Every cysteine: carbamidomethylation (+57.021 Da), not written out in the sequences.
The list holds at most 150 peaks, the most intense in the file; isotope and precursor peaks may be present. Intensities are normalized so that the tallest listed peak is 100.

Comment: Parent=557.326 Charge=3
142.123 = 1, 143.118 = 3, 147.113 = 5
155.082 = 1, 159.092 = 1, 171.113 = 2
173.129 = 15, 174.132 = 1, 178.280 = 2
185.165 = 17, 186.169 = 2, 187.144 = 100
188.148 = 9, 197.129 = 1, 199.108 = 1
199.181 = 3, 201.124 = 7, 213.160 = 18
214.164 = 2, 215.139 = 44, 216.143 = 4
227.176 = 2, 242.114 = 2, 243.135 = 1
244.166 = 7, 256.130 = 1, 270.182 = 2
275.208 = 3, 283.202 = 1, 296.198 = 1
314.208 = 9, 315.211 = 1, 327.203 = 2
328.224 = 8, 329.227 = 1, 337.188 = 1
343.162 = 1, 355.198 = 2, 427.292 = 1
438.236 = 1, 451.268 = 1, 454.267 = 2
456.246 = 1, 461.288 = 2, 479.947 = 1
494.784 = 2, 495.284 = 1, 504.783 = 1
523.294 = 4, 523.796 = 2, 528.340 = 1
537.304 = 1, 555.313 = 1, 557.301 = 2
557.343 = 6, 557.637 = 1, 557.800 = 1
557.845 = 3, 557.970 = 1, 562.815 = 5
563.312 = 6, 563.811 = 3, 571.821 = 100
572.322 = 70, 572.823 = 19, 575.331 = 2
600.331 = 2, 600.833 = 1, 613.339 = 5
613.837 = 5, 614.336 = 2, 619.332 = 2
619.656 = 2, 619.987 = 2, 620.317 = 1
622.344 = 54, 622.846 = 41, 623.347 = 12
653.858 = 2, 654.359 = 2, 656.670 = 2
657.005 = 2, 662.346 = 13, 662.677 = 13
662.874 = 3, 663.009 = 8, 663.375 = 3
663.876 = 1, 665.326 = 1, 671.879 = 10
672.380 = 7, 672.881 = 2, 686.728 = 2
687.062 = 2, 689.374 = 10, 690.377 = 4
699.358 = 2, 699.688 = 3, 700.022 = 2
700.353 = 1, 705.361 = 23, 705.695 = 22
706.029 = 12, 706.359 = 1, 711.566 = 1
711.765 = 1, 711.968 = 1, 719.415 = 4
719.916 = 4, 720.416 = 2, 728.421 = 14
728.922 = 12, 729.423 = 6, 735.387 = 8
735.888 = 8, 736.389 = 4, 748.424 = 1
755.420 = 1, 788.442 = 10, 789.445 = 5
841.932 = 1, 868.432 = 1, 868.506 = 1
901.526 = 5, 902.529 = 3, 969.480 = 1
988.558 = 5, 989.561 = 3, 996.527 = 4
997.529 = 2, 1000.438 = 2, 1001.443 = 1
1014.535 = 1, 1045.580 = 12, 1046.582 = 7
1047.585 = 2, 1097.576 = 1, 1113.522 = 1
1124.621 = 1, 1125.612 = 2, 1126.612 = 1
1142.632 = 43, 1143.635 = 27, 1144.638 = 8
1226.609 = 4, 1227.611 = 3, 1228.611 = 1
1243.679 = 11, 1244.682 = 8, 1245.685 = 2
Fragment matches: 147.113 y1+ +K, 275.208 y2+ +K, 461.288 y3+ +W, 575.331 y4+ +N, 689.374 y5+ +N, 788.442 y6+ +V, 901.526 y7+ +L, 451.268 y7++, 988.558 y8+ +S, 494.784 y8++, 1045.580 y9+ +G, 523.294 y9++, 1142.632 y10+ +P, 571.821 y10++, 1243.679 y11+ +T, 622.344 y11++, 671.879 y12++ +V, 728.421 y13++ +I, 215.139 b2+ +TL, 328.224 b3+ +I, 427.292 b4+ +V, 528.340 b5+ +T, 1124.621 y10-H2O+, 1125.612 y10-NH3+, 562.815 y10-H2O++, 563.312 y10-NH3++, 613.339 y11-H2O++, 613.837 y11-NH3++, 662.874 y12-H2O++, 719.415 y13-H2O++, 197.129 b2-H2O+, 187.144 a2+, 155.082 internal-PG, 171.113 internal-TP-CO, 173.129 internal-VT-CO, 185.165 internal-IV-CO, 199.108 internal-TP, 199.181 internal-LI-CO, 201.124 internal-VT, 213.160 internal-IV, 227.176 internal-LI, 242.114 internal-PGS, 256.130 internal-TPG, 296.198 internal-IVT-H2O, 314.208 internal-IVT, 327.203 internal-LVN, 343.162 internal-TPGS, 355.198 internal-VTPG, 454.267 internal-PGSLV, 159.092 imm(W), 174.132 internal-VT-CO isotope, 186.169 internal-IV-CO isotope, 188.148 a2+ isotope, 214.164 internal-IV isotope, 216.143 b2+ isotope, 315.211 internal-IVT isotope, 329.227 b3+ isotope, 495.284 y8++ isotope, 523.796 y9++ isotope, 563.811 y10-NH3++ isotope, 572.322 y10++ isotope, 572.823 y10++ 2nd isotope, 614.336 y11-NH3++ isotope, 622.846 y11++ isotope, 623.347 y11++ 2nd isotope, 663.375 y12-H2O++ isotope, 663.876 y12-H2O++ 2nd isotope, 672.380 y12++ isotope, 672.881 y12++ 2nd isotope, 690.377 y5+ isotope, 719.916 y13-H2O++ isotope, 720.416 y13-H2O++ 2nd isotope, 728.922 y13++ isotope, 729.423 y13++ 2nd isotope, 789.445 y6+ isotope, 902.529 y7+ isotope, 989.561 y8+ isotope, 1046.582 y9+ isotope, 1047.585 y9+ 2nd isotope, 1126.612 y10-NH3+ isotope, 1143.635 y10+ isotope, 1144.638 y10+ 2nd isotope, 1244.682 y11+ isotope, 1245.685 y11+ 2nd isotope
Ranking:
- TLIVTPGSLVNNWKK [99%]
Modified residues: none; Theoretical neutral mass: 1668.9563 Da; Intensity explained: 80%; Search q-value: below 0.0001; From protein: DNA repair and recombination protein RAD54B (RAD54B, Q9Y620); Position in protein: 358-372; Neutral mass: 1668.956 Da; Order not fixed by the main ion series: T1-L2

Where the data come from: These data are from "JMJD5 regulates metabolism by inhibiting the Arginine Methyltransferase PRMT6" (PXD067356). The study's record names Homo sapiens and Mus musculus. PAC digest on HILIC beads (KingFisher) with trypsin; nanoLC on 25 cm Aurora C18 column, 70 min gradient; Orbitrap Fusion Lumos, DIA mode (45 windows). Sample conditions: genotype: JMJD5 wild type. Enzymatic digestion was performed using trypsin. Fragment spectra were generated by HCD and measured on Orbitrap Fusion Lumos.